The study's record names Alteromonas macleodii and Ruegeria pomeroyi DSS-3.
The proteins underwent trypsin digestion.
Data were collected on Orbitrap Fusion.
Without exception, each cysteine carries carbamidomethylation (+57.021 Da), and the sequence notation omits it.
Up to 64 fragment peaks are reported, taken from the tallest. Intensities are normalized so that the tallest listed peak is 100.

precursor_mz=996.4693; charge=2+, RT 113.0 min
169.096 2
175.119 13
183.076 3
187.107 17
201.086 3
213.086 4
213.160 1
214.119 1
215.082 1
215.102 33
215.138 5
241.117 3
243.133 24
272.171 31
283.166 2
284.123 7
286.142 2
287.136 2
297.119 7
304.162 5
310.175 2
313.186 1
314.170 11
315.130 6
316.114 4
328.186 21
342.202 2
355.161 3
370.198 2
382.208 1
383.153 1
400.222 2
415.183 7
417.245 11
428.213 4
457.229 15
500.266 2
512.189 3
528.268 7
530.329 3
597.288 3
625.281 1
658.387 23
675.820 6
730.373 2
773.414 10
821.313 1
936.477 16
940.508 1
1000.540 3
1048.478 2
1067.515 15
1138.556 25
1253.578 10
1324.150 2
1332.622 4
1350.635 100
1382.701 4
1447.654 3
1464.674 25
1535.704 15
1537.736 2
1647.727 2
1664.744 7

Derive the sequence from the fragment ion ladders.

The precursor at m/z 996.4693 with charge 2+ has a neutral mass of 1990.924 Da.

y series, read from the C-terminus, beginning at water plus a proton (19.018):
y1 175.119: +156.101 = R
y2 304.162: +129.043 = E
y3 417.245: +113.083 = L/I
y4 530.329: +113.084 = L/I
y5 658.387: +128.058 = Q
y6 773.414: +115.027 = D
y7 936.477: +163.063 = Y
y8 1067.515: +131.038 = M
y9 1138.556: +71.041 = A
y10 1253.578: +115.022 = D
y11 1350.635: +97.057 = P
y12 1464.674: +114.039 = N
y13 1535.704: +71.030 = A
y14 1664.744: +129.040 = E
The gap from the last y ion to the whole peptide (MH+) is 327.19, which corresponds to a gap, left open

Start at 1.007 (a proton) and follow the b series from the N-terminus:
b2 215.102: +214.095 = a gap that fits D + V (order open)
b3 328.186: +113.084 = L/I
b4 457.229: +129.043 = E
b5 528.268: +71.039 = A

Putting the steps together: <gap 214.095>LEANPDAMYDQLLER. This is not a full sequence. Mass does not tell L from I, so L stands for either.

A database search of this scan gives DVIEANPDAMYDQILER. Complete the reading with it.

214.095 = DV (calculated 214.095)
Whole peptide: calculated 1990.931 Da, measured 1990.924.

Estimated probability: 0.99
Explained peaks: 175.12 = y1, 304.16 = y2, 417.25 = y3, 530.33 = y4, 658.39 = y5, 773.41 = y6, 936.48 = y7, 1067.52 = y8, 1138.56 = y9, 1253.58 = y10, 1350.64 = y11, 675.82 = y11++, 1464.67 = y12, 1535.70 = y13, 1664.74 = y14, 215.10 = b2, 328.19 = b3, 457.23 = b4, 528.27 = b5, 287.14 = y2-NH3, 400.22 = y3-NH3, 1332.62 = y11-H2O, 1447.65 = y12-NH3, 1647.73 = y14-NH3, 310.18 = b3-H2O, 625.28 = b6-NH3, 187.11 = a2, 183.08 = internal-EA-H2O, 201.09 = internal-EA, 213.09 = internal-PD, 213.16 = internal-VI, 215.14 = internal-IE-CO, 243.13 = internal-IE, 284.12 = internal-PDA, 297.12 = internal-EAN-H2O, 314.17 = internal-IEA, 315.13 = internal-EAN, 342.20 = internal-VIE, 428.21 = internal-IEAN